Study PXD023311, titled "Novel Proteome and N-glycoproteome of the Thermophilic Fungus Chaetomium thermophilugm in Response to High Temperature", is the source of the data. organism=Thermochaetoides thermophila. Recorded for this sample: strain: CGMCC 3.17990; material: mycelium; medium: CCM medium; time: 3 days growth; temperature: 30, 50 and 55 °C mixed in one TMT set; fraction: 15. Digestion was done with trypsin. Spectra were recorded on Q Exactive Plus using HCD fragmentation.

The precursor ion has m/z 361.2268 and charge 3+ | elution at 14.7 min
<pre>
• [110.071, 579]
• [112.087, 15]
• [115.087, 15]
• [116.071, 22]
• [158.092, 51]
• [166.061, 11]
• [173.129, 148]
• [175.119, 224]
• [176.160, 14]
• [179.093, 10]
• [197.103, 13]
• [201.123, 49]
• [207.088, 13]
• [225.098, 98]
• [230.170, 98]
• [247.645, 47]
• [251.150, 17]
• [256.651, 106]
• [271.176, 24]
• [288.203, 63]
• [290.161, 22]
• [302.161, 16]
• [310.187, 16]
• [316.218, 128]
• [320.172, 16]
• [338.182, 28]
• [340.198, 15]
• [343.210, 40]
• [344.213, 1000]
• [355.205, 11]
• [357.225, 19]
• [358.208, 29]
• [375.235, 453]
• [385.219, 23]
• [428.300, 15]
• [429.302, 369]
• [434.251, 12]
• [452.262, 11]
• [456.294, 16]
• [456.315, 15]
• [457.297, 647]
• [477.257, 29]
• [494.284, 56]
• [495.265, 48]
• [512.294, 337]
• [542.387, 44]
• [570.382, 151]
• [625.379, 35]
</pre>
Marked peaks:
175.119 → y_1
288.203 → y_2
375.235 → y_3
512.294 → y_4
256.651 → y_4²⁺
625.379 → y_5
344.213 → b_1
457.297 → b_2
570.382 → b_3
158.092 → y_1-NH3
271.176 → y_2-NH3
357.225 → y_3-H2O
358.208 → y_3-NH3
494.284 → y_4-H2O
495.265 → y_4-NH3
247.645 → y_4-H2O²⁺
316.218 → a_1
429.302 → a_2
542.387 → a_3
173.129 → internal-SI-CO
197.103 → internal-HS-CO
201.123 → internal-SI
207.088 → internal-HS-H2O
225.098 → internal-HS
251.150 → internal-LH
320.172 → internal-LHS-H2O
338.182 → internal-LHS
110.071 → immonium H
112.087 → immonium R-NH3
230.170 → intact tag
Sequences that fit: {"(tmt)-NLLHSIR": "99%"}
Formula: C45[13C]4H85N14[15N]O12
Theoretical neutral mass: 1080.6607 Da
Precursor error: -1.9 ppm
Intensity explained: 94%
Source protein: fumarate hydratase (CTHT_0012530, G0S168)
Residues: 445-451
Protein's organism: Chaetomium thermophilum
Neutral mass: 1080.659 Da
Residues the ladder does not order: none